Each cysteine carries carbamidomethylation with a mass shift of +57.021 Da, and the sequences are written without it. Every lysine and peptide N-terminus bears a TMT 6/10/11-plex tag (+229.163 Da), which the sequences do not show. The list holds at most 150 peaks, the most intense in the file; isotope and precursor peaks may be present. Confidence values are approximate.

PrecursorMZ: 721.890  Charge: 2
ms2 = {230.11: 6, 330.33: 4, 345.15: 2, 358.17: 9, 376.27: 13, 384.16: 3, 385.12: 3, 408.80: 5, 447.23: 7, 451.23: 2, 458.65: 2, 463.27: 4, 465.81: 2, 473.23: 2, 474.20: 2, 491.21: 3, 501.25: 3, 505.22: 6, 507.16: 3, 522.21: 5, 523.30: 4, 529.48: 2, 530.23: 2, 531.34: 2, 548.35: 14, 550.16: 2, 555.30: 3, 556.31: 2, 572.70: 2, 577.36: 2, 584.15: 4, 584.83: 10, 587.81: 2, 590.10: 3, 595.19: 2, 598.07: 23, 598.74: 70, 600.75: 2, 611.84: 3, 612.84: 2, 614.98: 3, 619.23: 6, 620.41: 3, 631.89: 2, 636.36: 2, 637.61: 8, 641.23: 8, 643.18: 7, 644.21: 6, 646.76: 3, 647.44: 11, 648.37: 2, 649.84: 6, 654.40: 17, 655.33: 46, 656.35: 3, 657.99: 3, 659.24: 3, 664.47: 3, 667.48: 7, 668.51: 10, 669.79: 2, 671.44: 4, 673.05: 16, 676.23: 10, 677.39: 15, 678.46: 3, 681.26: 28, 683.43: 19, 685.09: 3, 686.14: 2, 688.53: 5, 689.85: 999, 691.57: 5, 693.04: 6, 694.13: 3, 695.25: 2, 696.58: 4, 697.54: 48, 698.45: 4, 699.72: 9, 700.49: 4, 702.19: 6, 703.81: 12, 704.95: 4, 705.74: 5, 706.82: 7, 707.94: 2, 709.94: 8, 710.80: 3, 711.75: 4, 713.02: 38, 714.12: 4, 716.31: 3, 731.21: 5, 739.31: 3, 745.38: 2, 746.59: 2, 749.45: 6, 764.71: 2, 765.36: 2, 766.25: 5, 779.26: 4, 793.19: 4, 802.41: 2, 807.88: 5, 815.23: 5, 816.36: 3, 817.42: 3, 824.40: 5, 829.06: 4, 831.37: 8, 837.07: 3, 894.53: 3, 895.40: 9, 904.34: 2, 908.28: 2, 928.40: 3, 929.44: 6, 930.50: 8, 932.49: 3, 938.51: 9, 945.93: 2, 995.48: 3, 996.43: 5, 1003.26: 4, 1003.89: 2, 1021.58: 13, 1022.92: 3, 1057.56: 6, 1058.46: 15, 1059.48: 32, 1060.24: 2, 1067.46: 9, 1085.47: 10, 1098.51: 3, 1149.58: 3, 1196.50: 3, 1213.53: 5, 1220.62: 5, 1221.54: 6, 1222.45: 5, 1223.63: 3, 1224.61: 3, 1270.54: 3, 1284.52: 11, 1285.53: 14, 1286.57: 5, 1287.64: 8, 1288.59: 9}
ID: QM[Oxidation]NFETAK - 0.85
Modified residues: oxidation on M2 | Elemental formula: C57[13C]8H105N13[15N]2O19S | Calculated monoisotopic mass: 1441.7641 Da | Share of listed intensity explained: 2% | Bond coverage: 0 of 7 | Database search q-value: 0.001
Peaks accounted for: 713.02 [parent-H2O++]

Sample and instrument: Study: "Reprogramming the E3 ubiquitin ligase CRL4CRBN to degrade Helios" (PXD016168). The sample originates from Homo sapiens. Conditions of this sample: run type: fraction series; strain: Jurkat; material: cells; health: T-cell acute lymphoblastic leukemia cell line; time: 4 hours; tmt channels: vehicle (DMSO) x3, ALV1 1 µM, ALV2 1 µM; fraction: 1. Digestion protease: trypsin. Acquisition: CID on Orbitrap Fusion Lumos. MS2 resolution: low (0.5 m/z tolerance).